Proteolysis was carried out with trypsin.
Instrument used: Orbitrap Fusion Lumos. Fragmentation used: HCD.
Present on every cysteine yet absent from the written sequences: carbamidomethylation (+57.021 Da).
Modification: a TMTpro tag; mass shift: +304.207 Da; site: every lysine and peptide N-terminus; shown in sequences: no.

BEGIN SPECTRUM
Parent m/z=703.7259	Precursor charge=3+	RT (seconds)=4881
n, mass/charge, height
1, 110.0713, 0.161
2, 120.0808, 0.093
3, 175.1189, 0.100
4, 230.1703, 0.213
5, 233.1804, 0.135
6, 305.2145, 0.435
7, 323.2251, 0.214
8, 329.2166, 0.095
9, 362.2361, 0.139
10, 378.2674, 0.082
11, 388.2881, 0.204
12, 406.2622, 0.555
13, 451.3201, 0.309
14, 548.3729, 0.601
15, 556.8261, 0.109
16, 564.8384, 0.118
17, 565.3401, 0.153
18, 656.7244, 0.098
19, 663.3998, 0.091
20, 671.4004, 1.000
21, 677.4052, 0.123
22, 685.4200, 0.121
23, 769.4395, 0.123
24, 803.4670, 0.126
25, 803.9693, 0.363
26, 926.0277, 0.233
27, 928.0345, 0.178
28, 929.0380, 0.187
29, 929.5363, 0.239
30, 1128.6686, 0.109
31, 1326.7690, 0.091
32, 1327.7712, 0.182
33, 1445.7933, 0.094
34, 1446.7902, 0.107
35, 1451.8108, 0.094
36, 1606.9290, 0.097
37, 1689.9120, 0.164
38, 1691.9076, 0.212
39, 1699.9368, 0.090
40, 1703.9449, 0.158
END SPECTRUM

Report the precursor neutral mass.
2108.156 Da, i.e. (m/z − 1.00728) × 3.

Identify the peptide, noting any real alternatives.
TPS(ph)LPTPPTREPK (confidence 90%) / TPSLPT(ph)PPTREPK (confidence 10%)

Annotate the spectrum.
whole tag 305.2145 | a(1) 378.2674 | b(1) 406.2622 | y(1) 451.3201 | y(2) 548.3729 | y(7)^2+ 564.8384 | y(7)^2+ isotope 565.3401 | b(4)-H3PO4 685.4200 | y(12)-H3PO4^2+ 803.4670 | y(7) 1128.6686 | y(9) 1326.7690

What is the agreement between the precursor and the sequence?
From the calculated m/z, 703.7249, an error of +1.5 ppm follows.

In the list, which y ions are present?
y1, y2, y7 and y9.

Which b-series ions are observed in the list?
b1.

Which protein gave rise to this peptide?
Microtubule-associated protein tau (MAPT, P10636), residues 529 to 541.